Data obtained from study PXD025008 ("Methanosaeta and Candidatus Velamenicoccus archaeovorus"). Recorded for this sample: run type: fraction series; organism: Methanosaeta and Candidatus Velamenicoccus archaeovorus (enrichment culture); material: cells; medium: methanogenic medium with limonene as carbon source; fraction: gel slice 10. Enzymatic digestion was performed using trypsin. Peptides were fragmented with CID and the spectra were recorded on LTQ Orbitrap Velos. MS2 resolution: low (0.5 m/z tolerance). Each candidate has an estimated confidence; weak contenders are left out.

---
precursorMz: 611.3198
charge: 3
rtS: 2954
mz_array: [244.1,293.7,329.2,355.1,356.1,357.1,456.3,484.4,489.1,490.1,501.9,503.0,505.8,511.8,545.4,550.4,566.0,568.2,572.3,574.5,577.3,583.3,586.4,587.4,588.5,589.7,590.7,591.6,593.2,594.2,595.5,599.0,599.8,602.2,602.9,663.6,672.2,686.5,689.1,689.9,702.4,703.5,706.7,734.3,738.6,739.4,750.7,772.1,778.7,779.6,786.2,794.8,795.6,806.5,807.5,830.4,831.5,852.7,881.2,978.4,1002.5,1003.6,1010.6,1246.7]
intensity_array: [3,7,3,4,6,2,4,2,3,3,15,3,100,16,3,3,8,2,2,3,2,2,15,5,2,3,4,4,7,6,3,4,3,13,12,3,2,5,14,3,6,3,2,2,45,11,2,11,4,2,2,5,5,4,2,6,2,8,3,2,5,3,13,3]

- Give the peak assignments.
  y5 at 586.4; y7 +GY at 806.5; y9 +PV at 1002.5; y9 2+ at 501.9; y10 2+ +K at 566.0; y12 2+ +M(ox)V at 689.1; y13 2+ +V at 738.6; b3 +AGD at 244.1; b5 +IV at 456.3; b7 +M(ox)V at 702.4; b8 +K at 830.4; b12 at 1246.7; a4 at 329.2; y5 13C at 587.4; b7 13C at 703.5; y7 13C at 807.5; b8 13C at 831.5; y9 13C at 1003.6

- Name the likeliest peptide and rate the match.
  AGDIVM(ox)VKPVGYPWGAR - very strong

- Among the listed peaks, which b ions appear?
  b3, b5, b7, b8 and b12.

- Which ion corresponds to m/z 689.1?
  Identity of m/z 689.1: y12 2+ - the last 12 residues (MVKPVGYPWGAR), charge 2+.

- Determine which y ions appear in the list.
  y5, y7, y9, y10, y12 and y13.

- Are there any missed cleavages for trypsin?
  Missed sites: 0.